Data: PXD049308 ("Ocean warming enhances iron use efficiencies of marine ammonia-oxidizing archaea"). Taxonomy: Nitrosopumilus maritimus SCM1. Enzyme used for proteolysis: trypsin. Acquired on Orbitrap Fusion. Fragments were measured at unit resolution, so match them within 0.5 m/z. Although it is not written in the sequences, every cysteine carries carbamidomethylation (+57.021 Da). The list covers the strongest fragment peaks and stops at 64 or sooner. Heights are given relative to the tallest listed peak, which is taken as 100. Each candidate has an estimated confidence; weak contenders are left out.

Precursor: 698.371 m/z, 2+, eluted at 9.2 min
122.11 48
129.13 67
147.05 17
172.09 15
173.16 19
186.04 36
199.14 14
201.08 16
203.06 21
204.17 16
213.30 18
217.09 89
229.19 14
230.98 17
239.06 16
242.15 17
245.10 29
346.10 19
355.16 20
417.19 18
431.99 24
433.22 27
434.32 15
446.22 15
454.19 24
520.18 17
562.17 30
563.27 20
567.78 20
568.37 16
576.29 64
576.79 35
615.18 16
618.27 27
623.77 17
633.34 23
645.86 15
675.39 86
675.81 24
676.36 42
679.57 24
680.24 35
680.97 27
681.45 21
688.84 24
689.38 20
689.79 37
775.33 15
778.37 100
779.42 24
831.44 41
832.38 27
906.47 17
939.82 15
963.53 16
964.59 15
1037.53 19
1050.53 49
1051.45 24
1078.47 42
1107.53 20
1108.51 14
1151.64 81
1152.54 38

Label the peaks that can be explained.
m/z 147.05: y1 +K
m/z 454.19: y4 +YSG
m/z 568.37: y5 +N
m/z 778.37: y7 +PI
m/z 906.47: y8 +K
m/z 963.53: y9 +G
m/z 1050.53: y10 +S
m/z 1151.64: y11 +T
m/z 576.29: y11^2
m/z 245.10: b2 +MI
m/z 346.10: b3 +T
m/z 433.22: b4 +S
m/z 618.27: b6 +GK
m/z 129.13: y1-H2O
m/z 186.04: y2-H2O
m/z 217.09: a2
m/z 689.79: precursor-H2O^2
m/z 779.42: y7 13C
m/z 1051.45: y10 13C
m/z 1152.54: y11 13C

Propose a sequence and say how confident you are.
MITSGKPINYSGK
Confidence in the match: 99%
Lower-ranked matches: none

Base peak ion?
m/z 778.37 corresponds to y7, i.e. the last 7 residues (PINYSGK), charge 1+.

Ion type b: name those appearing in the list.
b2, b3, b4 and b6.